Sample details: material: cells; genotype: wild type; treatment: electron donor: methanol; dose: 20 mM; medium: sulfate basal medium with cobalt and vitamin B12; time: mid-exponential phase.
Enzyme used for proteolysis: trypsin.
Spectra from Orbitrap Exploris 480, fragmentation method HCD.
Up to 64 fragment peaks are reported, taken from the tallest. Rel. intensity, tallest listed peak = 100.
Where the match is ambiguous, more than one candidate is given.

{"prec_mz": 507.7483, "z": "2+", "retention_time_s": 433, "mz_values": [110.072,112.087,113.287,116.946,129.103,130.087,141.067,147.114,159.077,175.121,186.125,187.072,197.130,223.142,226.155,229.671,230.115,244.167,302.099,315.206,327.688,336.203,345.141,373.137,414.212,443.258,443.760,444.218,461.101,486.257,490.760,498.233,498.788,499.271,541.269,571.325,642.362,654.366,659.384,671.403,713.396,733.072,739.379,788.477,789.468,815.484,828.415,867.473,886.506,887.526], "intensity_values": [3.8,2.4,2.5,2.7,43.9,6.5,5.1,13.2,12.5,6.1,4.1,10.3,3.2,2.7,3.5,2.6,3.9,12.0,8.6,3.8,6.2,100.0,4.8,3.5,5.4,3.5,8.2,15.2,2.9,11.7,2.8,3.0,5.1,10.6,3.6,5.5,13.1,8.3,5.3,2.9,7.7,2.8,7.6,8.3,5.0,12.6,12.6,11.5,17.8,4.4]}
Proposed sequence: ADDAAQQAPK
Confidence: confident, 99%
Molecular formula: C41H67N13O17 | Precursor error: +4.2 ppm | Explained intensity: 35% | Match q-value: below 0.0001 | Source protein: LemA family protein (C3Y92_07790, A0A4P6HJT9) | Location: 182-191 | Observed mass: 1013.482 Da | Residues whose order the peaks leave open: A1-D2
Fragment ions: {"y1-H2O": 129.103, "y1-NH3": 130.087, "y1": 147.114, "a2": 159.077, "b2": 187.072, "y2-H2O": 226.155, "y2": 244.167, "b3": 302.099, "y3": 315.206, "a4": 345.141, "b4": 373.137, "y4": 443.258, "y5": 571.325, "y6": 642.362, "y7": 713.396, "y8": 828.415}